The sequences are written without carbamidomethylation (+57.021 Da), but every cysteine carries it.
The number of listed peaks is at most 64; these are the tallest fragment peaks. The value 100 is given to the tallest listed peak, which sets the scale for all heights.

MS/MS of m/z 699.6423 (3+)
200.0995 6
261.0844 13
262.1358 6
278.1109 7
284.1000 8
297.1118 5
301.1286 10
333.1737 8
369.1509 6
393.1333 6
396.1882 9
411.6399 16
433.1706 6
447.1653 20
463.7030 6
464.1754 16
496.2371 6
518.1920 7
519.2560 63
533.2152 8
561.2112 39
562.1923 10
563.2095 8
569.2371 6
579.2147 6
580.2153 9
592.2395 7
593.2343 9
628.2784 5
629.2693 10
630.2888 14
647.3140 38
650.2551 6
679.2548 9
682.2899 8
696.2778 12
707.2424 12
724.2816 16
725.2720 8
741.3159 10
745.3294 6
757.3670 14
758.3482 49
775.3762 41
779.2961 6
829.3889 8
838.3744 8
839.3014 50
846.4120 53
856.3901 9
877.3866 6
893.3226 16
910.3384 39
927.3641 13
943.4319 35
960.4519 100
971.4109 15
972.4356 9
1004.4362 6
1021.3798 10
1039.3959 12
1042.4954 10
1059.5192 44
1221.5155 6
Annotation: 262.1358: y2 +DK; 333.1737: y3 +A; 519.2560: y4 +W; 647.3140: y5 +Q; 775.3762: y6 +Q; 846.4120: y7 +A; 960.4519: y8 +N; 1059.5192: y9 +V; 447.1653: b3 +MEW; 561.2112: b4 +N; 724.2816: b5 +Y; 839.3014: b6 +D; 910.3384: b7 +A; 630.2888: y5-NH3; 757.3670: y6-H2O; 758.3482: y6-NH3; 829.3889: y7-NH3; 943.4319: y8-NH3; 1042.4954: y9-NH3; 707.2424: b5-NH3; 1021.3798: b8-NH3; 533.2152: a4; 696.2778: a5; 278.1109: internal NY; 301.1286: internal WN; 464.1754: internal NYDA; 579.2147: internal WNYD; 593.2343: internal EWNY
Interpretation: MEWNYDAQVNAQQWADK
P(correct): 99%
Formula: C92H129N25O30S; Calculated monoisotopic mass: 2095.9058 Da; Error: -0.3 ppm; Cleavages seen: 13 of 16; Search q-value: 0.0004; Protein: Cysteine-rich secretory protein 1 (Crisp1, Q03401); Location: 63-79; Organism: Mus musculus; Residues whose order the peaks leave open: M1-W3, D16-K17

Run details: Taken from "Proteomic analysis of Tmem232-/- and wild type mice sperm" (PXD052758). Source species: Mus musculus. Protease for the digest: trypsin. Spectrometer: timsTOF Pro. Fragment peaks have been charge-reduced to 1+ wherever their charge could be determined.